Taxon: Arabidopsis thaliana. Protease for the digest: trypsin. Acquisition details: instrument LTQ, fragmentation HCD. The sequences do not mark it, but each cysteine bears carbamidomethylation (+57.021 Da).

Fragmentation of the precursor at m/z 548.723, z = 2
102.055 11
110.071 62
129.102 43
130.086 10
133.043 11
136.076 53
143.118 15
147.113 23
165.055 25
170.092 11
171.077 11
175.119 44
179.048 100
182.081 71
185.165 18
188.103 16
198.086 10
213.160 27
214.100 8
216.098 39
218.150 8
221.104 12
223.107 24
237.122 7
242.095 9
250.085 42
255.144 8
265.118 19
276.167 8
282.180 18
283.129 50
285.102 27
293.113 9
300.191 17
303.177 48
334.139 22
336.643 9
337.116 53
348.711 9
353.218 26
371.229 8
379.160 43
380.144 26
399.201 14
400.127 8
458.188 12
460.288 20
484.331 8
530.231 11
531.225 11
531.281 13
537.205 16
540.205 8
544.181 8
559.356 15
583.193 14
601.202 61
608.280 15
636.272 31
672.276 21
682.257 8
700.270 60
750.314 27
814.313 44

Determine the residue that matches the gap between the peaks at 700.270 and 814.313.
The step is 114.043; asparagine (N) has residue mass 114.043 and matches it.

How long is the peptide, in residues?
The peptide is 10 residues long.

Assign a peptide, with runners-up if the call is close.
HM[Oxidation]DGSGVNTY (0.99)

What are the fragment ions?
{"110.071": "immonium H", "136.076": "immonium Y", "182.081": "y1", "221.104": "b2-CH4SO", "265.118": "y2-H2O", "283.129": "y2", "285.102": "b2", "379.160": "y3-H2O", "380.144": "y3-NH3", "400.127": "b3", "458.188": "b9²⁺", "537.205": "b6-CH4SO", "540.205": "precursor-NH3²⁺", "544.181": "b5", "583.193": "b6-H2O", "601.202": "b6", "636.272": "b7-CH4SO", "672.276": "a7", "682.257": "b7-H2O", "700.270": "b7", "750.314": "b8-CH4SO", "814.313": "b8"}

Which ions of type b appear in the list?
b2, b3, b5, b6, b7, b8 and b9.